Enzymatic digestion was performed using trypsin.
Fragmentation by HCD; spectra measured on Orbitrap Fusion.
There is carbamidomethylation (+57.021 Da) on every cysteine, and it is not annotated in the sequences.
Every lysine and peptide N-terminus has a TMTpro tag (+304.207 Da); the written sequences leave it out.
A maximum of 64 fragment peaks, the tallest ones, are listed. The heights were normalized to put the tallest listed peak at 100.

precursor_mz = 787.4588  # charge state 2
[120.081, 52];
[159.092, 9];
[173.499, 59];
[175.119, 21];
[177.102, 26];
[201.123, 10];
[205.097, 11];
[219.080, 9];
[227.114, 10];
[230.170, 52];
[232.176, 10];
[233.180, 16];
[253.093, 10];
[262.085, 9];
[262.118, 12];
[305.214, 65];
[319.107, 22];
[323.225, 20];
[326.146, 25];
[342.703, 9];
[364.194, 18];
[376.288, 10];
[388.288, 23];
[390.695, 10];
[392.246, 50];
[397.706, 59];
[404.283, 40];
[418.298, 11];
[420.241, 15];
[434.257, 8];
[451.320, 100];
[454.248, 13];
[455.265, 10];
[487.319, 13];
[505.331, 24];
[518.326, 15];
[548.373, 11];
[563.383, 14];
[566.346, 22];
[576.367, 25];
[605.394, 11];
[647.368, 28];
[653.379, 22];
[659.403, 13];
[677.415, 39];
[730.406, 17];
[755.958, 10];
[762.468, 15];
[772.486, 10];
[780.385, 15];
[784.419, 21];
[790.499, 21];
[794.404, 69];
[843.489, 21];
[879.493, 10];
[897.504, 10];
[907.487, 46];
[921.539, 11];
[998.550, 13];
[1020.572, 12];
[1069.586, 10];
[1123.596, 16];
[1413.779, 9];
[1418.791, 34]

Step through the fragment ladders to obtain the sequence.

With m/z 787.4588 and charge 2+, the precursor has a neutral mass of 1572.903 Da.

y series, C-terminal residue first, counted from water plus a proton (19.018):
y1 451.320: +432.302 = K(+304.21)
y2 566.346: +115.026 = D
y3 653.379: +87.033 = S
y4 784.419: +131.040 = M
y5 897.504: +113.085 = L/I
y6 998.550: +101.046 = T
y7 1069.586: +71.036 = A
Intact peptide (MH+) less the final y ion: 504.32 = possibly L/I + S, or T + V, after taking off the terminal +304.21

Reading from the N-terminal end, the b series starts at a proton (1.007):
b1 392.246: +391.239 = S with the terminal +304.21
b2 505.331: +113.085 = L/I
b3 576.367: +71.036 = A
b4 677.415: +101.048 = T
b5 790.499: +113.084 = L/I
b6 921.539: +131.040 = M
b8 1123.596: +202.057 = possibly D + S
End of the b ladder to MH+ - H2O: 432.30 = K(+304.21)

Answer: the peptide is SIATLMSDK, with calculated mass 1572.904 Da. Note that the steps do not separate L from I.

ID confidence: 99%
Assigned peaks: y1 451.320, y2 566.346, y3 653.379, y4 784.419, y5 897.504, y6 998.550, y7 1069.586, b1 392.246, b2 505.331, b3 576.367, b4 677.415, b5 790.499, b6 921.539, b8 1123.596, y5-H2O 879.493, b2-H2O 487.319, b4-H2O 659.403, b5-H2O 772.486, a3 548.373, whole tag 305.214